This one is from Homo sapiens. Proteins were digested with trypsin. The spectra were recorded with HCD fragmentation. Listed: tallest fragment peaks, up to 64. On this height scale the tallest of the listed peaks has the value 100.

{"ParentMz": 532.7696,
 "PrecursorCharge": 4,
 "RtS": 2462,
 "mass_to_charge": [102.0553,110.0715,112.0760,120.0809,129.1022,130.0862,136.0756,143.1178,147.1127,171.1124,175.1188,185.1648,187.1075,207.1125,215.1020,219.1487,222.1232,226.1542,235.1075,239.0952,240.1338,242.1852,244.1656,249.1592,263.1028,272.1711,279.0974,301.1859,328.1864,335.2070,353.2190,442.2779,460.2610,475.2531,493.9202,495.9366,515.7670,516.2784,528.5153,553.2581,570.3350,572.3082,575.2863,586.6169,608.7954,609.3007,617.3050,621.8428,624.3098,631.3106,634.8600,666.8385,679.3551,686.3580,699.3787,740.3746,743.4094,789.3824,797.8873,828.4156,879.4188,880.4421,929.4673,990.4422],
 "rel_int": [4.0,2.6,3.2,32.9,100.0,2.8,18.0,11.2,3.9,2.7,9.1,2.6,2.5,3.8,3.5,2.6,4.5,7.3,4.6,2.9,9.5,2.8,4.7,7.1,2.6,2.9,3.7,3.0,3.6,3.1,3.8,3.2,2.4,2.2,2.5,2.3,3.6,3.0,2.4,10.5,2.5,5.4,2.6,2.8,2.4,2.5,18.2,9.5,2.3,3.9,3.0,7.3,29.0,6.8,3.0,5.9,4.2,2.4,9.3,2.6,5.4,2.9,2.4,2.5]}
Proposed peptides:
#1 EKLYDFVKTERDESSGPK: 99%
Molecular formula: C93H146N24O33
Explained intensity: 62%
Protein match: Phosphatidylinositol 3,4,5-trisphosphate 5-phosphatase 1 (INPP5D, Q92835)
Residues: 862-879
Order not fixed by the main ion series: E1-K2, T9-E13
Peaks accounted for: 147.1127 (y1+), 244.1656 (y2+), 301.1859 (y3+), 475.2531 (y5+), 553.2581 (y10++), 617.3050 (y11++), 666.8385 (y12++), 740.3746 (y13++), 493.9202 (y13+++), 797.8873 (y14++), 879.4188 (y15++), 586.6169 (y15+++), 624.3098 (y16+++), 129.1022 (y1-H2O+), 130.0862 (y1-NH3+), 226.1542 (y2-H2O+), 608.7954 (y11-NH3++), 789.3824 (y14-NH3++), 240.1338 (b2-H2O+), 353.2190 (b3-H2O+), 516.2784 (b4-H2O+), 631.3106 (b5-H2O+), 102.0553 (a1+), 528.5153 (parent-NH3++++), 120.0809 (imm(F)), 136.0756 (imm(Y)), 609.3007 (y11-NH3++ isotope)